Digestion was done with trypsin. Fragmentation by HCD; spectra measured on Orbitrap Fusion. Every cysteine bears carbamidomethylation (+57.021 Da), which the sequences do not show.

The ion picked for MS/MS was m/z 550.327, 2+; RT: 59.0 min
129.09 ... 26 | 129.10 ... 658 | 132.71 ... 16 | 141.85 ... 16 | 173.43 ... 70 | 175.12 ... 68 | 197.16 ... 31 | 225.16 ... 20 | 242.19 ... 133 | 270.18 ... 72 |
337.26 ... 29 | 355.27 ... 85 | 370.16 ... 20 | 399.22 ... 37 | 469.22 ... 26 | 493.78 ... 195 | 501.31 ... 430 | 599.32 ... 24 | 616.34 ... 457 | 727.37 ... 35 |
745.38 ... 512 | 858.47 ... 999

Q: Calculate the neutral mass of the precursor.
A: Take the m/z, subtract 1.00728, multiply what remains by 2, and you get 1098.639 Da.

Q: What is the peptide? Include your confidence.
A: {"LKLEN[Deamidated]GGLVR": "99%"}

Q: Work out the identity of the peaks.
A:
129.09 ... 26 [n/a] | 129.10 ... 658 [n/a] | 132.71 ... 16 [n/a] | 141.85 ... 16 [n/a] | 173.43 ... 70 [n/a] | 175.12 ... 68 [y1] | 197.16 ... 31 [n/a] | 225.16 ... 20 [b2-NH3] | 242.19 ... 133 [b2] | 270.18 ... 72 [int(GLV)] |
337.26 ... 29 [b3-H2O] | 355.27 ... 85 [b3] | 370.16 ... 20 [n/a] | 399.22 ... 37 [n/a] | 469.22 ... 26 [n/a] | 493.78 ... 195 [y9^2+] | 501.31 ... 430 [y5] | 599.32 ... 24 [n/a] | 616.34 ... 457 [y6] | 727.37 ... 35 [y7-H2O] |
745.38 ... 512 [y7] | 858.47 ... 999 [y8]

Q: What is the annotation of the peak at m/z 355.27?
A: You are looking at b3 at m/z 355.27, which corresponds to the first 3 residues (LKL), charge 1+.